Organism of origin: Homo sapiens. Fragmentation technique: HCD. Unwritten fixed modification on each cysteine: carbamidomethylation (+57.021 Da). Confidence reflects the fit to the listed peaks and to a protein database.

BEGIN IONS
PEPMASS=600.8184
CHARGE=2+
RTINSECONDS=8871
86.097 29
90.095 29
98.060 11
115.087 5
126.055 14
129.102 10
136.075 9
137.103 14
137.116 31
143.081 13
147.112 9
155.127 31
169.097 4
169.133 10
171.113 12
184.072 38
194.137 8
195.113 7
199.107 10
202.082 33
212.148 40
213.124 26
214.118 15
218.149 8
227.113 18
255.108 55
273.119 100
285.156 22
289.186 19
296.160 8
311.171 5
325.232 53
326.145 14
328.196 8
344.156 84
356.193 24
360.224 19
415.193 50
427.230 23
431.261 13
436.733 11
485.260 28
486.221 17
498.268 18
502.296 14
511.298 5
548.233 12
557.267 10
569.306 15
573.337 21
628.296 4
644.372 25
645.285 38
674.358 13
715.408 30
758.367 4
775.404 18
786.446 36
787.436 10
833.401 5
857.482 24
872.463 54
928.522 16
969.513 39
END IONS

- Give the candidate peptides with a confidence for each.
  [+43.0058]-SAAAAAAAAAAAAAK (confidence 0.99)

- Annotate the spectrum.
  115.087 = internal AA-28; 129.102 = y1-18; 143.081 = internal AA; 147.112 = y1; 184.072 = b2-18; 202.082 = b2; 214.118 = internal AAA; 218.149 = y2; 255.108 = b3-18; 273.119 = b3; 285.156 = internal AAAA; 289.186 = y3; 326.145 = b4-18; 344.156 = b4; 360.224 = y4; 415.193 = b5; 431.261 = y5; 502.296 = y6; 557.267 = b7; 573.337 = y7; 644.372 = y8; 715.408 = y9; 786.446 = y10; 857.482 = y11; 928.522 = y12

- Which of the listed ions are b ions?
  b2, b3, b4, b5 and b7.

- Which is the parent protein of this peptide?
  Homeobox protein HMX3 (HMX3, A6NHT5), residues 60 to 74.

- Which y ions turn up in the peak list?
  y1, y2, y3, y4, y5, y6, y7, y8, y9, y10, y11 and y12.